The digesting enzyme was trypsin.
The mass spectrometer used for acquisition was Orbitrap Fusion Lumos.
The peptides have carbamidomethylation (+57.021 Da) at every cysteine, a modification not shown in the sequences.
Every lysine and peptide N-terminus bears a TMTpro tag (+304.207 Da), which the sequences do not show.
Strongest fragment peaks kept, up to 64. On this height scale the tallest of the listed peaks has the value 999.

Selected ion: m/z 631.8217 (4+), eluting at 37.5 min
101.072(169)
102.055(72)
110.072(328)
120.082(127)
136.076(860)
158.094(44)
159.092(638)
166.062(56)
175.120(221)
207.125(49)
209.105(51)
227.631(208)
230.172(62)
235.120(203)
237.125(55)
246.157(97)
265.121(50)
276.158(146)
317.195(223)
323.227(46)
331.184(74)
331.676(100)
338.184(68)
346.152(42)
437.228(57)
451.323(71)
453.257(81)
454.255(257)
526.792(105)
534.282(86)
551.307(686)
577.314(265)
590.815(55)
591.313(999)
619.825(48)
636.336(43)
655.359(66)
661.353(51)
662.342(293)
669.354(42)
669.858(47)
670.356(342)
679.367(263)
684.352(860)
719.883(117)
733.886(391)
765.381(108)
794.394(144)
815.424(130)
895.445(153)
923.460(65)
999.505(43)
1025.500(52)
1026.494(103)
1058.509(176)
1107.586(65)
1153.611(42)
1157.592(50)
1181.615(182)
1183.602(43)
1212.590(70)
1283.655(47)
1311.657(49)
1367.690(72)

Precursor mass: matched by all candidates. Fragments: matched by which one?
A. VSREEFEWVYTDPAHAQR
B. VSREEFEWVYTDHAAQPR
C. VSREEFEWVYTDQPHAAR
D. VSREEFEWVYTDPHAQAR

C, which is VSREEFEWVYTDQPHAAR. Looking at matched b and y ions, we get 15 for A, 15 for B, 20 for C and 16 for D.

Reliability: secure, 99%
Interpreted peaks: y(1)+ 175.120; y(2)+ 246.157; y(3)+ 317.195; y(4)+ 454.255; y(4)++ 227.631; y(5)+ 551.307; y(5)++ 276.158; y(6)+ 679.367; y(7)+ 794.394; y(8)+ 895.445; y(9)+ 1058.509; b(5)++ 453.257; b(6)++ 526.792; b(7)+ 1181.615; b(7)++ 591.313; b(8)+ 1367.690; b(8)++ 684.352; b(9)++ 733.886; b(10)++ 815.424; b(12)++ 923.460; y(1)-NH3+ 158.094; y(4)-NH3+ 437.228; y(5)-NH3+ 534.282; y(6)-NH3+ 662.342; y(6)-NH3++ 331.676; int(PH-CO) 207.125; int(HA) 209.105; int(PH) 235.120; int(YT-CO) 237.125; int(YT) 265.121; Imm-Q 101.072; Imm-E 102.055; Imm-H 110.072; Imm-F 120.082; Imm-Y 136.076; Imm-W 159.092